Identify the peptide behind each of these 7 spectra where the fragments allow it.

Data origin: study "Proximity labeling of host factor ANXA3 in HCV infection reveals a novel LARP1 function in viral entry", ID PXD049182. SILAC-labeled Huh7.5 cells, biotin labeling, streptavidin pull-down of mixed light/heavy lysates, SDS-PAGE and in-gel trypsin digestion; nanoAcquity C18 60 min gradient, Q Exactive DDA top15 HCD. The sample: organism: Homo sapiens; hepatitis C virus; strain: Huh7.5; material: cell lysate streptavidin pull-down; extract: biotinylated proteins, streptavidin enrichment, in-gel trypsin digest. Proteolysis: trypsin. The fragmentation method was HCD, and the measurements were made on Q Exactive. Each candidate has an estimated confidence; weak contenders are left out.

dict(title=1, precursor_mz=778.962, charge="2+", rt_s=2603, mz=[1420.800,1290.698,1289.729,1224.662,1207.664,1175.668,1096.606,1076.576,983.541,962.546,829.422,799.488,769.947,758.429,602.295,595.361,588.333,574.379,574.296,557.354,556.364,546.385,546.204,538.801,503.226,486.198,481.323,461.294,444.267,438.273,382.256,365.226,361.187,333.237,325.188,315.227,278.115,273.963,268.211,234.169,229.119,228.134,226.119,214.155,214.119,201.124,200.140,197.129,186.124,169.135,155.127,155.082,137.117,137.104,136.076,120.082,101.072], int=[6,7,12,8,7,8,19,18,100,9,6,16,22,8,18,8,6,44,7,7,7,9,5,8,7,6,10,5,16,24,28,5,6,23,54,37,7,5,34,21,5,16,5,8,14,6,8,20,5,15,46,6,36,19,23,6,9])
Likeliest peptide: K[+8.0142]IGILHENFQTLK[+8.0142]
Confidence: possible
Competing matches: nothing close
Assigned peaks: imm. Q = 101.072; imm. F = 120.082; y1-H2O = 137.117; y1 = 155.127; y2 = 268.211; y6 = 758.429; parent-H2O^2 = 769.947; b7 = 799.488; y11-NH3 = 1290.698; y12 = 1420.800

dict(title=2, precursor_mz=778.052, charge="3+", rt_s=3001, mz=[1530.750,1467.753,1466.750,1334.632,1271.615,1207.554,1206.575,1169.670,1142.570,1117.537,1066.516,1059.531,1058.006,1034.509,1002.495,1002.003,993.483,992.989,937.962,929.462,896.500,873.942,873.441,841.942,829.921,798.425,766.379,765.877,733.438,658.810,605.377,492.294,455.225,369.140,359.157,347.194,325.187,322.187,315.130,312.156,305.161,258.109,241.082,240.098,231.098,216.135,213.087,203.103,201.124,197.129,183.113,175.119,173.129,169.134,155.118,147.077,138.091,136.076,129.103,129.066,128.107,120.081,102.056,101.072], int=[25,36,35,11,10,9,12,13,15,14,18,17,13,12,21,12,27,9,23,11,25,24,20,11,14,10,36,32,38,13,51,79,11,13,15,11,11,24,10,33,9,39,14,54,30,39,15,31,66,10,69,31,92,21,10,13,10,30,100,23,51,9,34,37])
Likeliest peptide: VTEQESKPVQM[+15.9949]M[+31.9898]YQIGLFR
Confidence: probable
Competing matches: nothing close
Mods: oxidation on M11 and dioxidation on M12 | Theoretical neutral mass: 2331.1239 Da | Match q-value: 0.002
Assigned peaks: imm. Q = 101.072; imm. E = 102.056; imm. F = 120.081; imm. Y = 136.076; int PV-CO = 169.134; a2 = 173.129; y1 = 175.119; b2-H2O = 183.113; int PV = 197.129; b2 = 201.124; int TE-CO = 203.103; int TE-H2O = 213.087; int SK = 216.135; int TE = 231.098; int EQ-H2O = 240.098; int EQ = 258.109; y2-NH3 = 305.161; b3-H2O = 312.156; y2 = 322.187; int PVQ = 325.187; int TEQ = 359.157; y4 = 492.294; y5 = 605.377; y6 = 733.438; y12^2 = 765.877; y12^2 13C = 766.379; y13^2 = 829.921; y14^2 = 873.441; y14^2 13C = 873.942; y7 = 896.500; y15^2 = 937.962; y16-H2O^2 = 992.989; y16-NH3^2 = 993.483; y17-CH4SO^2 = 1034.509; y17-NH3^2 = 1058.006; y8 = 1059.531; y17^2 = 1066.516; y9-CH4SO = 1142.570; y9 = 1206.575; y10 = 1334.632; y12-CH4SO = 1466.750; y12-CH4SO 13C = 1467.753; y12 = 1530.750

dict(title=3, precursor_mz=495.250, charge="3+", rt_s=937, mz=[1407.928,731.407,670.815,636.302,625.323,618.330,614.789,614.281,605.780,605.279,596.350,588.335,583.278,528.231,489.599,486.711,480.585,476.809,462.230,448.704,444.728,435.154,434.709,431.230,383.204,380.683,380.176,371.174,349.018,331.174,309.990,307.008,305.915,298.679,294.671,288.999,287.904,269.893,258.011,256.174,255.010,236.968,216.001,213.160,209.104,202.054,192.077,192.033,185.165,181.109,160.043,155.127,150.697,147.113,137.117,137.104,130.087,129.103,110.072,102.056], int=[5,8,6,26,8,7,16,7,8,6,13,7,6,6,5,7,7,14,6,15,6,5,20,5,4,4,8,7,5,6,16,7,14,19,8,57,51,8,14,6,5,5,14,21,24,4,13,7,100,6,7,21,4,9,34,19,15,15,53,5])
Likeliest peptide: VIAHGKDHPTAATK plus a calcium ion in place of two protons (+37.947 Da), site not determined
Confidence: possible
Competing matches: nothing close
Assigned peaks: imm. H = 110.072; y1-H2O = 129.103; y1-NH3 = 130.087; y1 = 147.113; a2 = 185.165; b2 = 213.160; y6^2 = 294.671; b7-H2O^2 = 371.174; b7^2 = 380.176; b8^2 = 448.704; y13^3 = 462.230; b11^2 = 583.278; y6 = 588.335; y12^2 = 636.302

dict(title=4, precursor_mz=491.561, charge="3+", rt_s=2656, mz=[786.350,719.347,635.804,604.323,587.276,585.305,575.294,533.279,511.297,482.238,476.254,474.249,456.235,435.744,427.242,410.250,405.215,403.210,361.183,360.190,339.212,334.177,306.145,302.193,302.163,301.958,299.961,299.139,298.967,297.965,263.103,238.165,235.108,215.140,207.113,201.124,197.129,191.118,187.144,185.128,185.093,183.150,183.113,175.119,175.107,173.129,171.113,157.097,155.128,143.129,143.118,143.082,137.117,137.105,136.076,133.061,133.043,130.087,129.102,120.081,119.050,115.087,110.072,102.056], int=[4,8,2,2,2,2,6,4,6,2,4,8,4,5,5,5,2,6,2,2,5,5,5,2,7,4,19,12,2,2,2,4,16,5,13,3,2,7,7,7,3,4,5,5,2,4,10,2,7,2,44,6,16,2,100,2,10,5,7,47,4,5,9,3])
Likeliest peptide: GLYAAFDC[+57.0215]TATM[+15.9949]K[+8.0142]
Confidence: probable
Competing matches: nothing close
Mods: carbamidomethylation on C8, oxidation on M12 and a heavy SILAC label on K13 | Theoretical neutral mass: 1471.6567 Da | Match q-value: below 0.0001
Assigned peaks: int AA-CO = 115.087; imm. F = 120.081; imm. C(cam) = 133.043; imm. Y = 136.076; y1-H2O = 137.117; int AA = 143.082; a2 = 143.118; y1 = 155.128; b2 = 171.113; int YA-CO = 207.113; int YA = 235.108; y2-CH4SO = 238.165; int FD = 263.103; y2 = 302.163; int YAA = 306.145; b3 = 334.177; y3-CH4SO = 339.212; y3 = 403.210; b4 = 405.215; y4-CH4SO = 410.250; y4-H2O = 456.235; y4 = 474.249; b5 = 476.254; y5-CH4SO = 511.297; y5 = 575.294

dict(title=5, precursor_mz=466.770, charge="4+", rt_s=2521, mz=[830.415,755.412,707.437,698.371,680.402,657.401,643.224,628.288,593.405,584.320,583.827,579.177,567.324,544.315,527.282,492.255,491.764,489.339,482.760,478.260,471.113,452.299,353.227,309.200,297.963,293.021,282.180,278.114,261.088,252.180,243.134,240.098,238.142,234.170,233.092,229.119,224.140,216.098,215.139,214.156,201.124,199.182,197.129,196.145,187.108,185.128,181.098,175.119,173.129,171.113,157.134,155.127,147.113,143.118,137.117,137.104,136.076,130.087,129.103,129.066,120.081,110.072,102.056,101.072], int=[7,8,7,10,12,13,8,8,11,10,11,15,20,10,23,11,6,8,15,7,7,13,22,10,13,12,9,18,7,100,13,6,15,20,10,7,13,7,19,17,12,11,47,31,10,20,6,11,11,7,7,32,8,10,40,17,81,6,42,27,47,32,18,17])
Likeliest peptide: QIIEQDK[+8.0142]HALLDVTPK[+8.0142]
Confidence: probable
Competing matches: nothing close
Mods: a heavy SILAC label on K7 and a heavy SILAC label on K16 | Theoretical neutral mass: 1863.0437 Da | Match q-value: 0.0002
Assigned peaks: a1 = 101.072; imm. E = 102.056; imm. H = 110.072; y1-H2O = 137.117; y1 = 155.127; a2 = 214.156; b2-H2O = 224.140; y2-H2O = 234.170; y2 = 252.180; y3 = 353.227; y4 = 452.299; b8-H2O^2 = 491.764; b8-NH3^2 = 492.255; b9-H2O^2 = 527.282; y5 = 567.324; b10-H2O^2 = 583.827; b10-NH3^2 = 584.320; y6 = 680.402; b12-NH3^2 = 698.371; y13^2 = 755.412

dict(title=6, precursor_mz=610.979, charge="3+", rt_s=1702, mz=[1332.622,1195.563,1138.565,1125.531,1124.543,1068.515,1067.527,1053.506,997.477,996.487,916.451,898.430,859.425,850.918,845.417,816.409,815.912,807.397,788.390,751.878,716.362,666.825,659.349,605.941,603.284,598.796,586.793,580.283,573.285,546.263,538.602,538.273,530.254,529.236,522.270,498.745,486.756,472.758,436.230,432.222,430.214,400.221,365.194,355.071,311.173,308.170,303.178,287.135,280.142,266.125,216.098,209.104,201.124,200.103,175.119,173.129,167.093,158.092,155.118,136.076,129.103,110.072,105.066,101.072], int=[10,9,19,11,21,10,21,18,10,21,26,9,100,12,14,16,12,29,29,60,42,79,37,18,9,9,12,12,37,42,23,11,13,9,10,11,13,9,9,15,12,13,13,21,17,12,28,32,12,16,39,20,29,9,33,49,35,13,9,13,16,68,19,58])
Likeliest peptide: ISQAVH[+57.0215]AAHAEINEAGR
Confidence: likely
Competing matches: nothing close
Assigned peaks: imm. Q = 101.072; imm. H = 110.072; y1-NH3 = 158.092; a2 = 173.129; y1 = 175.119; int QA = 200.103; b2 = 201.124; int AH = 209.104; int SQ = 216.098; int H[+57.0215]A = 266.125; int AAH = 280.142; int SQA = 287.135; y3 = 303.178; b3-H2O = 311.173; int AVH[+57.0215] = 365.194; b4 = 400.221; y8^2 = 430.214; y4 = 432.222; int AVH[+57.0215]A = 436.230; b9^2 = 486.756; y9^2 = 498.745; b10^2 = 522.270; y5-NH3 = 529.236; y5 = 546.263; y16^3 = 573.285; b11^2 = 586.793; y6 = 659.349; y12^2 = 666.825; y13^2 = 716.362; y14^2 = 751.878; y7 = 788.390; y15-NH3^2 = 807.397; y15^2 = 815.912; y15^2 13C = 816.409; y16-NH3^2 = 850.918; y8 = 859.425; y9 = 996.487; y10 = 1067.527; y11 = 1138.565; y12 = 1332.622

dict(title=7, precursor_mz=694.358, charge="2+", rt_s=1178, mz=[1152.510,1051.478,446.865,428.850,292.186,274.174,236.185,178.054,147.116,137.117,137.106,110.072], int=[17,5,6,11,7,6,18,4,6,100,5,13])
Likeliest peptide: VK[+8.0142]TSEDADELHK[+8.0142]
Confidence: probable
Competing matches: nothing close
Mods: a heavy SILAC label on K2 and a heavy SILAC label on K12 | Theoretical neutral mass: 1386.6962 Da | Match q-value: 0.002
Assigned peaks: imm. H = 110.072; y1-H2O = 137.117; b2 = 236.185; y2-H2O = 274.174; y2 = 292.186; y9 = 1051.478; y10 = 1152.510